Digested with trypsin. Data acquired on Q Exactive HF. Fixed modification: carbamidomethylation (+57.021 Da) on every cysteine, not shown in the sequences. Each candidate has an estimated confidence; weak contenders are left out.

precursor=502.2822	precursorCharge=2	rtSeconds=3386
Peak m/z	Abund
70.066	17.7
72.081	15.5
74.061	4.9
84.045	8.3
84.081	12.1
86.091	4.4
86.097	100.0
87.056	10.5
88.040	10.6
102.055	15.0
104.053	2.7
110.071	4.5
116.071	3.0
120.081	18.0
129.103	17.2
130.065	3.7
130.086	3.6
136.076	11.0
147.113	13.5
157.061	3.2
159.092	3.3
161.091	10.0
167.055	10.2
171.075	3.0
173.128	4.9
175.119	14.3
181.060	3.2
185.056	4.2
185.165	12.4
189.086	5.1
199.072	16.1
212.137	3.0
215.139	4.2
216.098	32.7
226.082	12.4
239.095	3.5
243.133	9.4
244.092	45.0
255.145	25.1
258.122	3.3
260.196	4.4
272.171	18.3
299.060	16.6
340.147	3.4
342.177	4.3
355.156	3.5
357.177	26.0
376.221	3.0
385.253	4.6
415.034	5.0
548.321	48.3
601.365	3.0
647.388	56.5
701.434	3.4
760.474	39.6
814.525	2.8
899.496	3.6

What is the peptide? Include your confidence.
NELVYIPR 0.99

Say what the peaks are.
imm. P = 70.066, imm. V = 72.081, imm. E-H2O = 84.045, imm. L/I = 86.097, a(1) = 87.056, imm. E = 102.055, imm. Y = 136.076, y(1) = 175.119, EL-CO internal = 215.139, a(2) = 216.098, b(2)-H2O = 226.082, EL internal = 243.133, b(2) = 244.092, y(2)-NH3 = 255.145, y(2) = 272.171, b(3)-NH3 = 340.147, b(3) = 357.177, LVY internal = 376.221, y(3) = 385.253, y(4) = 548.321, y(5) = 647.388, y(6) = 760.474